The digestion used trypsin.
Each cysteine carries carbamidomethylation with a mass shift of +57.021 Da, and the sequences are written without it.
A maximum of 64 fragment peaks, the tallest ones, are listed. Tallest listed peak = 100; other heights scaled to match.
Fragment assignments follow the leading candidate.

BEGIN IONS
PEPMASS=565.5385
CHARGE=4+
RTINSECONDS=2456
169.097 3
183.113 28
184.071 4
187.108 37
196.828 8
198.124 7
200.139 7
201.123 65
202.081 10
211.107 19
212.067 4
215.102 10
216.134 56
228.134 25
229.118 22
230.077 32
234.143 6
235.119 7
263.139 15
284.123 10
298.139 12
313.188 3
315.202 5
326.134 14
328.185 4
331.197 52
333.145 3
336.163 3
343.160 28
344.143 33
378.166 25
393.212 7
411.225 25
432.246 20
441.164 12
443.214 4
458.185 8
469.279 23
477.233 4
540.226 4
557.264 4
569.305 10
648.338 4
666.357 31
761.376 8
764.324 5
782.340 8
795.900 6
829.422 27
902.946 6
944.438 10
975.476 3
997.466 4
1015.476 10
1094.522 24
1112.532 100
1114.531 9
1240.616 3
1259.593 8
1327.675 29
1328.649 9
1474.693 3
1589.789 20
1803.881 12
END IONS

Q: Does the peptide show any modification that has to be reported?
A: Nope.

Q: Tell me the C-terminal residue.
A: Residue: lysine (K).

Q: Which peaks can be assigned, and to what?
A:
m/z 234.143: y2+
m/z 331.197: y3+
m/z 432.246: y4+
m/z 569.305: y5+
m/z 666.357: y6+
m/z 829.422: y7+
m/z 944.438: y8+
m/z 1015.476: y9+
m/z 1112.532: y10+
m/z 1240.616: y11+
m/z 1327.675: y12+
m/z 1589.789: y14+
m/z 1803.881: y16+
m/z 228.134: b2+
m/z 343.160: b3+
m/z 216.134: y2-H2O+
m/z 313.188: y3-H2O+
m/z 648.338: y6-H2O+
m/z 997.466: y9-H2O+
m/z 1094.522: y10-H2O+
m/z 211.107: b2-NH3+
m/z 326.134: b3-NH3+
m/z 200.139: a2+
m/z 169.097: int. PA
m/z 187.108: int. VS
m/z 201.123: int. DI-CO
m/z 202.081: int. ND-CO
m/z 215.102: int. DV
m/z 229.118: int. DI
m/z 230.077: int. ND
m/z 235.119: int. PH
m/z 263.139: int. VY
m/z 284.123: int. PAD
m/z 315.202: int. VSK
m/z 328.185: int. IDV
m/z 344.143: int. DID
m/z 378.166: int. DVY
m/z 443.214: int. DIDV
m/z 458.185: int. NDID
m/z 477.233: int. DVYV

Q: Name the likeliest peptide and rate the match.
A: LNDIDVYVSKPADYPHTPSK, near certain, 99%

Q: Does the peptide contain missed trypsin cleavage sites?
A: The peptide contains none.

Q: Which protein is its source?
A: Dienelactone hydrolase domain-containing protein (SMACR_06577, A0A8S8ZXI1), residues 72 to 91.